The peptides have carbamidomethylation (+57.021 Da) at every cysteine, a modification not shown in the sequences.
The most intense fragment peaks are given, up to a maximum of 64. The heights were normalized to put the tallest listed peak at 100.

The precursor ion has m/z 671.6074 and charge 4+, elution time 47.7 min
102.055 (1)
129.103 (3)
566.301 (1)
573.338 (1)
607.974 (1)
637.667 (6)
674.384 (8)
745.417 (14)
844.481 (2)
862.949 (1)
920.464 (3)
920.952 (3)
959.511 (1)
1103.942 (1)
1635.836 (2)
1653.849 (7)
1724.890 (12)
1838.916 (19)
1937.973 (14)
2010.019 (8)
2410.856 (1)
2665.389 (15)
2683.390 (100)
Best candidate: LSEERRPSPKESKEADVATVRLGE (high)
Modifications: none; Formula: C112H191N35O41; Calculated mass: 2682.3937 Da; Precursor error: +2.5 ppm; Intensity explained: 72%; Bond coverage: 6 of 23; From protein: Secretogranin-1 (Chgb, P16014); Residues: 307-330; Organism: Mus musculus; Observed mass: 2682.400 Da
Annotation: precursor at 2683.390 | y7 at 745.417 | b15 at 1724.890 | b18 at 2010.019 | y6 at 674.384 | b14 at 1653.849 | b16^2 at 920.464 | y8 at 844.481 | b14-H2O at 1635.836 | y9 at 959.511 | imm. E at 102.055 | y5 at 573.338 | b15^2 at 862.949

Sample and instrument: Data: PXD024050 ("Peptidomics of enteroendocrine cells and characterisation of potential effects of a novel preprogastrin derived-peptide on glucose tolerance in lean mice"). The sample originates from Mus musculus. Note that the peptides were measured with no protease digestion. Which instrument? Q Exactive.